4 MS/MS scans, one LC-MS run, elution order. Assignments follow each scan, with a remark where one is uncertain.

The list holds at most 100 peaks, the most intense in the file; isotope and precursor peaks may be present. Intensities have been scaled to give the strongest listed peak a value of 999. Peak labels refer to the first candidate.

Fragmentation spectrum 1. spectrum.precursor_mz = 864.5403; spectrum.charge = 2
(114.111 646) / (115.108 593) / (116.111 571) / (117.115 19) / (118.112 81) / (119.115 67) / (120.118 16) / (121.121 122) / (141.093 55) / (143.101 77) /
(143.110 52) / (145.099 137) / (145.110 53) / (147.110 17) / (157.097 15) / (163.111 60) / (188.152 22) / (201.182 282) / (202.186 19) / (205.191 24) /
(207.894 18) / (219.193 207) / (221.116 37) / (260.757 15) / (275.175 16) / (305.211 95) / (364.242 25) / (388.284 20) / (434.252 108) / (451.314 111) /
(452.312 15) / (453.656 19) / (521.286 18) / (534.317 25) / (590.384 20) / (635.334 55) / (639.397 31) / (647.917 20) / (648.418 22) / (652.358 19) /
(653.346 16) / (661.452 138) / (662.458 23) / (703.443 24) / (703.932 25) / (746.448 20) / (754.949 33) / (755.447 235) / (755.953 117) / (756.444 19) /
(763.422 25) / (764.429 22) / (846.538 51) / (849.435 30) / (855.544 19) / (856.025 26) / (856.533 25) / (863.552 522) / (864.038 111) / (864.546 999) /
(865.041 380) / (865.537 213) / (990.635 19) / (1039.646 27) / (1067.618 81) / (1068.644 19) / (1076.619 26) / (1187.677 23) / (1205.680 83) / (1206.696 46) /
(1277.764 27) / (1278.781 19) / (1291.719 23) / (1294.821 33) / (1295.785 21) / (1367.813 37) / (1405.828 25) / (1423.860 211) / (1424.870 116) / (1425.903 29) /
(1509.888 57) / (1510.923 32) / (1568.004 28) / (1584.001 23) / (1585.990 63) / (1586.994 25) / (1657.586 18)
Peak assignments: none
Assignment: not identified

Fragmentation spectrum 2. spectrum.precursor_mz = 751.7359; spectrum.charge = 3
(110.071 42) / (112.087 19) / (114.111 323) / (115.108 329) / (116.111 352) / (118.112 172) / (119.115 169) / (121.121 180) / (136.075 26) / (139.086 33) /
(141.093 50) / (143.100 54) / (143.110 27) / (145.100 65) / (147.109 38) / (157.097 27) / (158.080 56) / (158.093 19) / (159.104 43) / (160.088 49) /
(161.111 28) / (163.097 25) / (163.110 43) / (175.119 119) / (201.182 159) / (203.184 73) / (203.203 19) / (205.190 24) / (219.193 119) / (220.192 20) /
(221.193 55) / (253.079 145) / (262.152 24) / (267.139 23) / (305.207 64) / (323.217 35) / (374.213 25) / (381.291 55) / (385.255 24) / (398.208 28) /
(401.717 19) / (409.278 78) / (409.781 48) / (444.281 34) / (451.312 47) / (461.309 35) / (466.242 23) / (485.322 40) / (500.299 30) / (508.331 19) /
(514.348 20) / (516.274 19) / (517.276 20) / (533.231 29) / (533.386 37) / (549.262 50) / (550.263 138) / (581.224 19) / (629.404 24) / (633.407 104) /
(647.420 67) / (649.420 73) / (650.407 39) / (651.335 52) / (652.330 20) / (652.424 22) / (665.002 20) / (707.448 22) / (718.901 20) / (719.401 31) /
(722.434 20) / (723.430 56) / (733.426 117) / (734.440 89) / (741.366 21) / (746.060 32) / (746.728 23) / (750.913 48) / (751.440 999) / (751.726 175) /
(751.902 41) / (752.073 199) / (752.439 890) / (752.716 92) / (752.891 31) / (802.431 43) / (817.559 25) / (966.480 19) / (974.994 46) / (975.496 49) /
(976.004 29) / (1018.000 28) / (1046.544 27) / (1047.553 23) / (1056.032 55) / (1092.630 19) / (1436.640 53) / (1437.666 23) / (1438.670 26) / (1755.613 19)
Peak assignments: y1 +R 175.119, y3 +PL 385.255, y4 +K[+304.2054] 817.559, y4(2+) 409.278, y6 +C[+57.0215]D 1092.630, b1 +[+304.2054]-R 461.309, b4 +PED 802.431, b4(2+) 401.717, b5(2+) +E 466.242, b9 1436.640, y1-NH3 158.093, b11-NH3(2+) 974.994, parent-NH3(3+) 746.060, Imm-R-NH3 112.087, tag reporter 114.111, tag reporter 115.108, tag reporter 116.111, tag reporter 118.112, tag reporter 119.115, tag reporter 121.121, y4(2+) 13C 409.781, b11-NH3(2+) 13C 975.496, b11-NH3(2+) 13C2 976.004
Assignment: [+304.2054]-RPEDEVMC[+57.0215]DK[+304.2054]PLR (prob. 75%); else something unlisted (prob. 25%)

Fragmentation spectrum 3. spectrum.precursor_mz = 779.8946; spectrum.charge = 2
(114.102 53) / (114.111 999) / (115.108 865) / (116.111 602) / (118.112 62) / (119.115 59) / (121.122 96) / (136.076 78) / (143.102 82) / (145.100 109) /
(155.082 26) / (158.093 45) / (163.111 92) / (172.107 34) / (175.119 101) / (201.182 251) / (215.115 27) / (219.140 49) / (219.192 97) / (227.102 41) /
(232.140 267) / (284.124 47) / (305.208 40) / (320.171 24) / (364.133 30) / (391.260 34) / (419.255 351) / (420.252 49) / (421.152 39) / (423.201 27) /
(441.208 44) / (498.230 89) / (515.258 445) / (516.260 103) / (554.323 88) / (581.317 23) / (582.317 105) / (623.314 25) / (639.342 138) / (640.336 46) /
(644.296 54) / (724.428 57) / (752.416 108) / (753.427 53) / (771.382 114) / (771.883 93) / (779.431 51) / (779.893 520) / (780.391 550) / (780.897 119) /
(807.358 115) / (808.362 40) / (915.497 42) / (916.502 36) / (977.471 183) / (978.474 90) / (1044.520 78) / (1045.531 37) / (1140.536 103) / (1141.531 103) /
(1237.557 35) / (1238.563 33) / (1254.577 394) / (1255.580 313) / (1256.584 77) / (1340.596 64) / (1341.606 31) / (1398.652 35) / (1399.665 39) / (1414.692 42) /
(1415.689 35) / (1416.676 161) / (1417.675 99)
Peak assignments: y1 +R 175.119, y2 +G 232.140, y5 +GPE 515.258, y6 +E 644.296, y7 +Y 807.358, y9 +GI 977.471, y10 +Y 1140.536, b1 +[+304.2054]-N 419.255, b2 +Y 582.317, b3 +G 639.342, b4 +I 752.416, b5 +Y 915.497, b6 +E 1044.520, y1-NH3 158.093, y2-NH3 215.115, y4-NH3 441.208, y5-NH3 498.230, a1 391.260, a2 554.323, a4 724.428, parent-NH3(2+) 771.382, parent(2+) 779.893, internal GP 155.082, internal PE 227.102, internal EGP 284.124, Imm-Y 136.076, tag reporter 114.102, tag reporter 114.111, tag reporter 115.108, tag reporter 116.111, tag reporter 118.112, tag reporter 119.115, tag reporter 121.122, y5 13C 516.260, parent-NH3(2+) 13C 771.883, parent(2+) 13C 780.391, parent(2+) 13C2 780.897, y7 13C 808.362, b5 13C 916.502, y9 13C 978.474, b6 13C 1045.531, y10 13C 1141.531
Assignment: [+304.2054]-NYGIYEGPEGR (prob. 98%)

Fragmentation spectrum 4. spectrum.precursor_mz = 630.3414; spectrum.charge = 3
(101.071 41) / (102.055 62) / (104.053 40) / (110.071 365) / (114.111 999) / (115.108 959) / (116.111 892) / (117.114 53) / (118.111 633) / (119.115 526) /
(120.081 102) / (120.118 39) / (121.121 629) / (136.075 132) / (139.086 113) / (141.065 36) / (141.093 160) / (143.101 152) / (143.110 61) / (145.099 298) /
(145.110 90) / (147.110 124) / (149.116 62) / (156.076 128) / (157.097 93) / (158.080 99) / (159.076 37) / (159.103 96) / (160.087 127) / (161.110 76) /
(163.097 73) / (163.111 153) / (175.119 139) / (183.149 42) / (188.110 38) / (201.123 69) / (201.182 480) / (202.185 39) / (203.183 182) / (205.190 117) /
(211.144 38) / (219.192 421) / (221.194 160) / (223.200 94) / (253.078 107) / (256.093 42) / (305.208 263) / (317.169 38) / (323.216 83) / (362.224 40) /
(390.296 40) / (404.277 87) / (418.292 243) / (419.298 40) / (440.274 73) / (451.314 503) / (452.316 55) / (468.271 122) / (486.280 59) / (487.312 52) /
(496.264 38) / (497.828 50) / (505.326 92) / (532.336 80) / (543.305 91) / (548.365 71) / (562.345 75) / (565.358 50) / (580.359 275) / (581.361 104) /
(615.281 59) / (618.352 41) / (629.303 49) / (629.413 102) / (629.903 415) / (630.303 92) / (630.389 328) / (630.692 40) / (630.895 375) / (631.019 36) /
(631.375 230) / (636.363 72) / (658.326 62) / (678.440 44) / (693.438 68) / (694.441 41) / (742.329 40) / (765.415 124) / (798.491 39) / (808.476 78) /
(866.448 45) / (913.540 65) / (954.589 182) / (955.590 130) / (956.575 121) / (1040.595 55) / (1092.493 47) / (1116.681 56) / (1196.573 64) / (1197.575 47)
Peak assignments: y1 +K[+304.2054] 451.314, y2 +E 580.359, y3 +I 693.438, y4 +D 808.476, b1 +[+304.2054]-L 418.292, b2 +S 505.326, b3 +M 636.363, b4 +E 765.415, b5 +T 866.448, b9 1196.573, y2-H2O 562.345, b2-H2O 487.312, b3-H2O 618.352, a1 390.296, Imm-E 102.055, Imm-M 104.053, intact tag 305.208, tag reporter 114.111, tag reporter 115.108, tag reporter 116.111, tag reporter 117.114, tag reporter 118.111, tag reporter 119.115, tag reporter 120.118, tag reporter 121.121, b1 13C 419.298, y1 13C 452.316, y2 13C 581.361, y3 13C 694.441, b9 13C 1197.575
Assignment: [+304.2054]-LSMETGGTDIEK[+304.2054] (prob. 99%)

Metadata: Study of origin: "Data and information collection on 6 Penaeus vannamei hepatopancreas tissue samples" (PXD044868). Organism of origin: Penaeus vannamei. Sample details: material: hepatopancreas; treatment: white spot syndrome virus infection; time: 12 h post infection. Digestion was done with trypsin. Analysis was carried out on Q Exactive HF.